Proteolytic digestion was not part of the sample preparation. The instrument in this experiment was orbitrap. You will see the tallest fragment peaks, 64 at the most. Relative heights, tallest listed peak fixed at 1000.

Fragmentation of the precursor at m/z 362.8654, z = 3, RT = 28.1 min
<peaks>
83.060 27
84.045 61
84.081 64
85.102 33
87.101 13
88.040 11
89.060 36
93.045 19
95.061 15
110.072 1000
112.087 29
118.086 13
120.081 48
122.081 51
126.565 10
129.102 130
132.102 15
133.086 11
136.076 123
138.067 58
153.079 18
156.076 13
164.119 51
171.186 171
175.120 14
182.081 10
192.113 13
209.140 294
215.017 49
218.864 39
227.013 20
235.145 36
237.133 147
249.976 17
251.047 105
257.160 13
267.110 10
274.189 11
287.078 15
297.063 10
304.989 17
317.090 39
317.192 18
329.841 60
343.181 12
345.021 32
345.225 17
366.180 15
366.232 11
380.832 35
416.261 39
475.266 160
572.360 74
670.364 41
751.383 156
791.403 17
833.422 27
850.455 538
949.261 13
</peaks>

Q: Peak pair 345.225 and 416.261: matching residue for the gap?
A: Delta = 71.036; match: alanine (A) (residue mass 71.037).

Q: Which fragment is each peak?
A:
88.040  Imm-D
110.072  Imm-H
112.087  Imm-R-NH3
118.086  y1
136.076  Imm-Y
209.140  a2
237.133  b2
257.160  y2-NH3
274.189  y2
345.225  y3
416.261  y4
475.266  y8++
572.360  y5
670.364  y6-NH3
833.422  y7-NH3
850.455  y7

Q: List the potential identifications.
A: HVYDRAARV
ID confidence: 99%

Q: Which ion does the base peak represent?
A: m/z 110.072 is Imm-H: the immonium ion of histidine.

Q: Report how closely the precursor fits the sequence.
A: The theoretical value, m/z 362.8650, yields a relative error of +1.2 ppm.

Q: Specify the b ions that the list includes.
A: b2.

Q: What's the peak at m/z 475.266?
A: The ion observed at m/z 475.266 is y8++. It represents the last 8 residues (VYDRAARV), charge 2+.